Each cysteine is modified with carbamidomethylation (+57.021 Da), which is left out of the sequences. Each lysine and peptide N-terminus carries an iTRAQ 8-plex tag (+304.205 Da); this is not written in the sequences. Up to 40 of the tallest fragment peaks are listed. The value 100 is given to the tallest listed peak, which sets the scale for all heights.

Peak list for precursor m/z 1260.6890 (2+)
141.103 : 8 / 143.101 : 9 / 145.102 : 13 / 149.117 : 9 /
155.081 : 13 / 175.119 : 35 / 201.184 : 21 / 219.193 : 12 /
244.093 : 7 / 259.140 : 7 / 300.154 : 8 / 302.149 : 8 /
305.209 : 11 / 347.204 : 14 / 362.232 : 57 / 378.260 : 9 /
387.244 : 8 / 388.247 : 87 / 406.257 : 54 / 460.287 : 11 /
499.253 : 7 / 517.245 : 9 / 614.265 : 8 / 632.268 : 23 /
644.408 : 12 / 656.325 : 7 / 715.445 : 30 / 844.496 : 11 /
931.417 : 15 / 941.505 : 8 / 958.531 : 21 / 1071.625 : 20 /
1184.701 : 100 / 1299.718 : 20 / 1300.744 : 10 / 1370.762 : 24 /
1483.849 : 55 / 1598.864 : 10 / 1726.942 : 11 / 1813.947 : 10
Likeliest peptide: TPGFSGADLAN[+0.9840]LLNEAAILATR (prob. 99%)
Mods: deamidation on N11 | Molecular formula: C104[13C]7H182N29[15N]O36 | Mass error: +3.8 ppm | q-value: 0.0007 | Protein's organism: Phaeodactylum tricornutum | Precursor neutral mass: 2519.363 Da | Order not shown by the fragments: P2-F4, G6-A7, A17-I18, A20-T21
Peak assignments:
| m/z | ion |
|---|---|
| 175.12 | y1 |
| 347.20 | y3 |
| 460.29 | y4 |
| 644.41 | y6 |
| 715.45 | y7 |
| 844.50 | y8 |
| 958.53 | y9 |
| 1071.63 | y10 |
| 1184.70 | y11 |
| 1299.72 | y12 |
| 1370.76 | y13 |
| 1483.85 | y14 |
| 1598.86 | y15 |
| 1726.94 | y17 |
| 1813.95 | y18 |
| 406.26 | b1 |
| 259.14 | y2-NH3 |
| 941.51 | y9-NH3 |
| 378.26 | a1 |
| 155.08 | PG internal |
| 244.09 | NE internal |
| 300.15 | ADL internal |
| 302.15 | PGF internal |

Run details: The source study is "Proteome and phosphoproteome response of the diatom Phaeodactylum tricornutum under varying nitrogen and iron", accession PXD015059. Sample organism: Phaeodactylum tricornutum. Conditions of this sample: material: cells. The proteins had been digested by trypsin. The instrument in this experiment was LTQ Orbitrap Velos.